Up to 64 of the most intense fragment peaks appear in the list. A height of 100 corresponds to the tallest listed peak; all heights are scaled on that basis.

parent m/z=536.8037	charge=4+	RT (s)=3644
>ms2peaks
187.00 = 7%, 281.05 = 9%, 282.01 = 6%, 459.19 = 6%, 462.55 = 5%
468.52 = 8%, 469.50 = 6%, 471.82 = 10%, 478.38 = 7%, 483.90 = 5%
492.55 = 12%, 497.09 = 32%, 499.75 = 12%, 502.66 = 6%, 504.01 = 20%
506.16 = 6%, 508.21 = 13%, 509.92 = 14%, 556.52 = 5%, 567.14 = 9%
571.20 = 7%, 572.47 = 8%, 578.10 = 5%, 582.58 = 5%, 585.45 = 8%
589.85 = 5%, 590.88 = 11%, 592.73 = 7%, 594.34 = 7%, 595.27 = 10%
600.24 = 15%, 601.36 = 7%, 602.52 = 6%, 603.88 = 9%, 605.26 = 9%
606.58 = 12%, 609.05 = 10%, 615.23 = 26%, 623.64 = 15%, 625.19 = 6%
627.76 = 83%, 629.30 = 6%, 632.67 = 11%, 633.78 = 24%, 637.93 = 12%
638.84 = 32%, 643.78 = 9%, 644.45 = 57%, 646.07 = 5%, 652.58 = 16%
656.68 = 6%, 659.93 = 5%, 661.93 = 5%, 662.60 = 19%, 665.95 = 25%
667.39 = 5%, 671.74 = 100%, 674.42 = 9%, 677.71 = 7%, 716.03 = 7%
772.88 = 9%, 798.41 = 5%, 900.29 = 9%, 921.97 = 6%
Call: DVSKLERIGAHSHIKGIGLN
Certainty: 0.99
Modifications: none; Molecular formula: C93H158N30O28; Calculated monoisotopic mass: 2143.1862 Da; Matched intensity: 26%; Bonds covered: 5 of 19; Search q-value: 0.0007; Protein: RuvB-like helicase 2 (rvb2, O94692); Taxon: Schizosaccharomyces pombe; Precursor neutral mass: 2143.186 Da; Residues whose order the peaks leave open: D1-G9, A10-H11, S12-H13, K15-L19
Peak annotations: 499.75 [b9^2+], 603.88 [b11^2+ +AH], 716.03 [b13^2+ +SH], 772.88 [b14^2+ +I], 671.74 [b19^3+], 638.84 [b12-H2O^2+ or b12-NH3^2+], 644.45 [y18^3+ or a6]

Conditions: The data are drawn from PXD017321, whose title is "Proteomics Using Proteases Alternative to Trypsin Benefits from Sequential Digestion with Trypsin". Taxonomy: Schizosaccharomyces pombe OY26. Recorded for this sample: strain: oy26; material: whole cell lysate; extract: in-gel digest with AspN. Peptides were produced with Asp-N as the protease. Which instrument and fragmentation? LTQ Orbitrap Elite and CID. The fragment scans are low resolution (about ±0.5 m/z).